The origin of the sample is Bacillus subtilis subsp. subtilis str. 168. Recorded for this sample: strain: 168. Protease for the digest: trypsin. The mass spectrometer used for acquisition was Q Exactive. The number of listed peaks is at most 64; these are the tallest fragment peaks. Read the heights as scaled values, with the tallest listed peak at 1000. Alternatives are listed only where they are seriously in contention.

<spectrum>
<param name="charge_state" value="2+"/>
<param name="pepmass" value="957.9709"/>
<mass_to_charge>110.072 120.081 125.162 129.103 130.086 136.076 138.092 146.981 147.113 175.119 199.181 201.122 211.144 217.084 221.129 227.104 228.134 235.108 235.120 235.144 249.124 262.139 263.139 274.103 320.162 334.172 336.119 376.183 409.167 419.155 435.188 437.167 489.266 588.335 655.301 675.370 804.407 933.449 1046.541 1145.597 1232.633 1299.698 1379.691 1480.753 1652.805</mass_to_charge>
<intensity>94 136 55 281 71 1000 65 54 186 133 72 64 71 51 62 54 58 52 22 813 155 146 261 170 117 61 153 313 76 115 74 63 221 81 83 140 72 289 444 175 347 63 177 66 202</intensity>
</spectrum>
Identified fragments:
imm. F: 120.081
y1-H2O: 129.103
y1-NH3: 130.086
imm. Y: 136.076
y1: 147.113
internal-DT: 217.084
internal-TF-CO: 221.129
internal-LN: 228.134
internal-FS: 235.108
a2: 235.144
internal-TF: 249.124
y2: 262.139
b2: 263.139
internal-GDT: 274.103
b3: 320.162
internal-YGD: 336.119
y3: 376.183
b4: 435.188
internal-YGDT: 437.167
y4: 489.266
y5: 588.335
y6: 675.370
y7: 804.407
y8: 933.449
y9: 1046.541
y10: 1145.597
y11: 1232.633
y12: 1379.691
y13: 1480.753
y15: 1652.805
Suggested sequence: VYGDTFSVLEESVLNDK (confidence 99%)
Modifications: none
Elemental formula: C85H131N19O31
Calculated monoisotopic mass: 1913.9258 Da
Precursor error: +0.7 ppm
Share of listed intensity explained: 86%
Bond coverage: 15 of 16
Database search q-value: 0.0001
Source protein: Uncharacterized HTH-type transcriptional regulator YtcD (ytcD, O34533)
Protein positions: 105-121
Species: Bacillus subtilis
Order not fixed by the main ion series: V1-Y2